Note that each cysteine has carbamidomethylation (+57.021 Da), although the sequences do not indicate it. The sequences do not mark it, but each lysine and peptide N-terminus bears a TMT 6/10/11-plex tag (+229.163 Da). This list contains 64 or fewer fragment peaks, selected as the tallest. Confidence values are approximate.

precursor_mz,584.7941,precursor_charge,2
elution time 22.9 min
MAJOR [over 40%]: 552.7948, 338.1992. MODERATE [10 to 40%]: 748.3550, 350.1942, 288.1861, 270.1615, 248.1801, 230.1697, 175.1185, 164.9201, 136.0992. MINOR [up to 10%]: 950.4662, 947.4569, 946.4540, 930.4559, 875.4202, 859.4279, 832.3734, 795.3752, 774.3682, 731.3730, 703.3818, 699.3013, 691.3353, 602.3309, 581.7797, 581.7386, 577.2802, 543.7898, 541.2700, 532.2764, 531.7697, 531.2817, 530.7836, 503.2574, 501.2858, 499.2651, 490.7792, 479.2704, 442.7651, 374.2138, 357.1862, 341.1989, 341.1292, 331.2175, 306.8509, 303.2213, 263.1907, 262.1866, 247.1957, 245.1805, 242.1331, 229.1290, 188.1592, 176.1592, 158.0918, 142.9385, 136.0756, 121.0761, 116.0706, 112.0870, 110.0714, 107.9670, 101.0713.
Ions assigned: 101.0713 (imm. Q), 112.0870 (imm. R-NH3), 158.0918 (y1-NH3), 175.1185 (y1), 229.1290 (y2-NH3), 230.1697 (intact tag), 303.2213 (a1), 331.2175 (b1), 357.1862 (y3-NH3), 374.2138 (y3), 501.2858 (b3-CH4SO), 503.2574 (y4), 552.7948 (parent-CH4SO^2+), 602.3309 (b4-CH4SO), 691.3353 (y6), 731.3730 (b5-CH4SO), 774.3682 (y7-CH4SO), 795.3752 (b5)
Hits:
#1 TM[Oxidation]STEQAR (0.90)
PTMs: oxidation on M2; Formula: C43[13C]4H82N13[15N]O18S; Monoisotopic mass: 1167.5757 Da; Intensity explained: 41%; From protein: Transcription initiation factor TFIID subunit 1 (Taf1, Q80UV9); Taxon: Mus musculus; Stretches of unproven order: S3-T4, Q6-A7

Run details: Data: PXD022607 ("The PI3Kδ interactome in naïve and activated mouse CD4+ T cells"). The sample was prepared from Mus musculus. Conditions of this sample: material: CD4+ T cell blasts; extract: streptavidin affinity purification; mixed: p110δ-AviTag vs control pull-down, unstimulated vs TCR-stimulated. Digested with trypsin. Tandem mass spectra were obtained on Q Exactive Plus by means of HCD fragmentation.